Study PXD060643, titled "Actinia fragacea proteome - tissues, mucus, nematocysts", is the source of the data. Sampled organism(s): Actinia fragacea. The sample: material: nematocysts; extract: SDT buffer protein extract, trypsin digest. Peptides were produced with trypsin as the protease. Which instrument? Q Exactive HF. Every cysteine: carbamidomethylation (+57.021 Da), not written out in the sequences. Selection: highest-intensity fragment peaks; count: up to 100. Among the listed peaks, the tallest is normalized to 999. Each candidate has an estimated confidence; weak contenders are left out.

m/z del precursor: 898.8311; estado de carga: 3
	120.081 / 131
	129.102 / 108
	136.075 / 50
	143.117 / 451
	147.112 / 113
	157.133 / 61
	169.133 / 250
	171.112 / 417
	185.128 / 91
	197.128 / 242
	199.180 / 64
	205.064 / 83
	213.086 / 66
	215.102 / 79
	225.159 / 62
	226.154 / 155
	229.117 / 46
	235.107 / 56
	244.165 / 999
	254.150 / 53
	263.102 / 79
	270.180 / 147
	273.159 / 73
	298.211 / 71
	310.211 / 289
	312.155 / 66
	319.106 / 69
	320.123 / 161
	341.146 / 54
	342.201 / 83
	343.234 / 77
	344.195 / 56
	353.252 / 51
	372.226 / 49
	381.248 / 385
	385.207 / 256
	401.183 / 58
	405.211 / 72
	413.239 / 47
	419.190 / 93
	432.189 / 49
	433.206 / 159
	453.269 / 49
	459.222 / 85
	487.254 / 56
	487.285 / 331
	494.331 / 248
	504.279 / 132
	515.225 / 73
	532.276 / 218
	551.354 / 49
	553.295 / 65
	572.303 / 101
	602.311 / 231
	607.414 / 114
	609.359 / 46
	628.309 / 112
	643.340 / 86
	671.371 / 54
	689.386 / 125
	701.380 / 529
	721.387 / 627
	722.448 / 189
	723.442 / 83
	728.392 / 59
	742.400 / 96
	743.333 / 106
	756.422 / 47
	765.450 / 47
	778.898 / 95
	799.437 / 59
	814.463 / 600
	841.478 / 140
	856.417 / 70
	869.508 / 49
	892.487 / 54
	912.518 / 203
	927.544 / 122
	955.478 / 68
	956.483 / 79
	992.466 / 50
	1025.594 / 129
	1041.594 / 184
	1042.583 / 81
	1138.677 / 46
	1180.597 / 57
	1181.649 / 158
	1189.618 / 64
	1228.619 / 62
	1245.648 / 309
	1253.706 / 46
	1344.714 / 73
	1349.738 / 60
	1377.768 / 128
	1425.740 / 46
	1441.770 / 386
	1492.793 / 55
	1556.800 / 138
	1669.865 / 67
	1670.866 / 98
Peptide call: GIVDFPVLAILDPVGM[Oxidation]NLIVDGSVPK - very strong
Molecular formula: C124H204N28O36S
Theoretical neutral mass: 2693.4714 Da
Explained intensity: 80%
Protein match: N-acetylgalactosamine kinase-like (LOC116295842, A0A6P8HWA6)
Neutral mass: 2693.471 Da
Order not shown by the fragments: G1-I2, P6-V7, G15-M16, G22-S23
Annotated peaks:
147.112  y1
244.165  y2
343.234  y3
487.285  y5
602.311  y6
701.380  y7
814.463  y8
927.544  y9
1041.594  y10
1245.648  y12
1344.714  y13
1441.770  y14
721.387  y14^2
1556.800  y15
778.898  y15^2
1669.865  y16
171.112  b2
270.180  b3
385.207  b4
532.276  b5
728.392  b7
841.478  b8
912.518  b9
1025.594  b10
1138.677  b11
1253.706  b12
129.102  y1-H2O
226.154  y2-H2O
413.239  y4-NH3
1181.649  y12-CH4SO
1228.619  y12-NH3
1377.768  y14-CH4SO
689.386  y14-CH4SO^2
1492.793  y15-CH4SO
143.117  a2
504.279  a5
157.133  internal LA-CO
169.133  internal PV-CO
185.128  internal LA
197.128  internal PV
205.064  internal GM[Oxidation]
213.086  internal DP
215.102  internal VD
229.117  internal LD
235.107  internal DF-CO
254.150  internal PVG
263.102  internal DF
298.211  internal LAI
310.211  internal PVL
312.155  internal DPV
319.106  internal GM[Oxidation]N
342.201  internal ILD
344.195  internal FPV
381.248  internal PVLA
401.183  internal PVGM[Oxidation]
432.189  internal GM[Oxidation]NL
459.222  internal VDFP
494.331  internal PVLAI
515.225  internal PVGM[Oxidation]N
607.414  internal PVLAIL
628.309  internal PVGM[Oxidation]NL
120.081  imm F
1670.866  y16 M+1